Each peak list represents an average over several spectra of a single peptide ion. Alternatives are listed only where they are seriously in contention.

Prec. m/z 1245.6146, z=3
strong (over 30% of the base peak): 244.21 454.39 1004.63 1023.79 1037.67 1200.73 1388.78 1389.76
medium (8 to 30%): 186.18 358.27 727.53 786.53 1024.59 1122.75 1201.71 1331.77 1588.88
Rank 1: LEDLETFRPEEGM[+15.9949]ILANATSLGMYPNVDGTPIPK
Est. probability: 0.90
Alternatives: -
Matched intensity: 91%
Bond coverage: 11 of 33
Order not shown by the fragments: L1-D3, L4-R8, P9-A18, S20-L21, P25-V27, D28-T30, P31-I32, P33-K34
Fragment matches: y2 244.21 | b3 358.27 | y4 454.39 | y7 727.53 | b8 1004.63 | b18(2+) 1023.79 | y10 1037.67 | y11 1200.73 | y11 13C 1201.71 | y12 1331.77 | y13 1388.78 | y13 13C 1389.76 | y15 1588.88

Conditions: Species sampled: Zea mays. The fragmentation method was HCD. Low-resolution MS/MS; allow 0.5 m/z on fragment masses.